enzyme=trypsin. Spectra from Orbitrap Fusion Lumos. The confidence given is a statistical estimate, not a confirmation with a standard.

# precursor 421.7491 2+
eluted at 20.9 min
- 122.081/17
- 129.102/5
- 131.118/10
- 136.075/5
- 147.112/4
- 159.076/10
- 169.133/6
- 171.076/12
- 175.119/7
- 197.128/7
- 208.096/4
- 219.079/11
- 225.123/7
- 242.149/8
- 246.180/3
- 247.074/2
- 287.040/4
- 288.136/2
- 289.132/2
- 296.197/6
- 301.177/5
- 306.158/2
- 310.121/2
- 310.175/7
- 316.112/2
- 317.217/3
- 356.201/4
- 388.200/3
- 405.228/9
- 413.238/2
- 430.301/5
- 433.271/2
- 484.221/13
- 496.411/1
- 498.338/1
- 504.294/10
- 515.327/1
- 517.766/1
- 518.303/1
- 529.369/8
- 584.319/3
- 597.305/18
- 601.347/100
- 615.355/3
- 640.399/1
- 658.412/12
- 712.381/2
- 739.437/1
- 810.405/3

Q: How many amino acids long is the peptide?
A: 7 residues in total.

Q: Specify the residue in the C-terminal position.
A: Arginine (R)

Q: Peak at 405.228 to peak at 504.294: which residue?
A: The interval measures 99.066 and matches valine (V), residue mass 99.068.

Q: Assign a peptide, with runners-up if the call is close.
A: IQPVVMR
Confidence in the match: near certain
Other contenders: none

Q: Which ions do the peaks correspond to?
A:
int. PV-CO: 169.133
y1: 175.119
int. PV: 197.128
b2-NH3: 225.123
b2: 242.149
y2-NH3: 289.132
int. PVV: 296.197
y5(2+): 301.177
y2: 306.158
y3-NH3: 388.200
y3: 405.228
p-NH3(2+): 413.238
y4: 504.294
y5-NH3: 584.319
y5: 601.347
y6-NH3: 712.381
Looks chimeric with: DAEVLAVK (2+), giving y1 147.112, y2 246.180, b3 316.112, y3 317.217, y4 430.301, y5 529.369, y6 658.412